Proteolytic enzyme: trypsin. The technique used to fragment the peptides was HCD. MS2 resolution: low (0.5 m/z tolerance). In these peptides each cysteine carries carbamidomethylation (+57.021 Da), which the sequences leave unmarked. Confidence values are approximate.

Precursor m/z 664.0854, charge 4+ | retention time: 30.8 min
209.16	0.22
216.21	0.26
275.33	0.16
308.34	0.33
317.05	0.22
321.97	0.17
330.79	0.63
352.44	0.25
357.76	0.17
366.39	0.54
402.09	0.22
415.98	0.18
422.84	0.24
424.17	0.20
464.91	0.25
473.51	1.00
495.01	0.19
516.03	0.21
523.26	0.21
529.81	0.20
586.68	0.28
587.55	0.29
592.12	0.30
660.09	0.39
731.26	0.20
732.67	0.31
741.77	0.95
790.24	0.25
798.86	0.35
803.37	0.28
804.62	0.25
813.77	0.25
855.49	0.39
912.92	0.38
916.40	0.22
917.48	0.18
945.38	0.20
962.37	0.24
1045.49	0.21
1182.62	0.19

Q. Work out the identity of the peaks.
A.
ion	m/z
b9++	473.51
y13++	741.77
b6++	330.79
b7++	366.39
y16++	912.92
y14++	798.86
y10++	592.12
b11++	586.68
y7	803.37
b2	216.21
y17++	962.37
y8	916.40
y7++	402.09
b5	523.26
y9	1045.49
b9	945.38
b10++	529.81
b4	424.17
b7	731.26
y10	1182.62
b8++	415.98
y2	275.33

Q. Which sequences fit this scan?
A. TNAHVHAVDINPAMHEIAQEEAKK (prob. 99%)

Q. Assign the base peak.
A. That's b9++ at m/z 473.51, in other words the first 9 residues (TNAHVHAVD), charge 2+.

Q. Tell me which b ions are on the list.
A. b2, b4, b5, b6, b7, b8, b9, b10 and b11.

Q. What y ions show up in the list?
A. y2, y7, y8, y9, y10, y13, y14, y16 and y17.

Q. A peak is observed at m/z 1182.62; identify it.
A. m/z 1182.62, ion y10, the last 10 residues (HEIAQEEAKK), charge 1+.